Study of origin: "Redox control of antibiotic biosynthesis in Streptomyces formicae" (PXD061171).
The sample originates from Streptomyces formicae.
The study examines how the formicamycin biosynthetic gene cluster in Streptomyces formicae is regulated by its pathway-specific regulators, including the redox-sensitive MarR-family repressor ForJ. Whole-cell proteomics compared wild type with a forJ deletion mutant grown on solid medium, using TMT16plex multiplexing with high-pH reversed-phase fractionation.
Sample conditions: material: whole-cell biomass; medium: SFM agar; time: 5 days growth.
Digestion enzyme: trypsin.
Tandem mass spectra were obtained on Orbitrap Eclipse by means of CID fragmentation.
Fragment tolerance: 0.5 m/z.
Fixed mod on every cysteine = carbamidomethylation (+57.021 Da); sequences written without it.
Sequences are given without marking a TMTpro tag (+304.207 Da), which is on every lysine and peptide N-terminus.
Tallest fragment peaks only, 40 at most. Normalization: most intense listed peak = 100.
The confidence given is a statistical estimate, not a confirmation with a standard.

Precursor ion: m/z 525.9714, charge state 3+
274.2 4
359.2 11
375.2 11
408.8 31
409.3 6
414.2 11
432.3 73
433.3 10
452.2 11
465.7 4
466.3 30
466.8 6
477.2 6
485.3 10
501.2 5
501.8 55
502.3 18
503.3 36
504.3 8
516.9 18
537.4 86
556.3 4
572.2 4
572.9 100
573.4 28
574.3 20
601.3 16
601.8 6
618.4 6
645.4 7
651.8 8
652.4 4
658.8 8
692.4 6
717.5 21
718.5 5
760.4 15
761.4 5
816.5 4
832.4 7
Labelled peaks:
  274.2 y2 +VR
  375.2 y3 +T
  432.3 y4 +G
  645.4 y7 +AAA
  760.4 y8 +D
  618.4 b3 +VVD
  717.5 b4 +V
  359.2 b4(2+)
  816.5 b5 +V
  408.8 b5(2+)
  466.3 b6(2+) +D
  501.8 b7(2+) +A
  572.9 b9(2+) +AA
  601.3 b10(2+) +G
  651.8 b11(2+) +T
  414.2 y4-H2O
  556.3 y6-H2O
  692.4 b12-H2O(2+)
  485.3 b2-H2O or y5-H2O
  503.3 y5 or b2
  537.4 y11(2+) or b8(2+)
  433.3 y4 M+1
  718.5 b4 M+1
  761.4 y8 M+1
Best candidate: VVDVVDAAAGTVR 99%
Mods: only the fixed ones
Mass error: -1.8 ppm
Explained intensity: 78%
From protein: VWFA domain-containing protein (KY5_2810, A0A291Q8F1)
Location: 413-425
Organism: Streptomyces formicae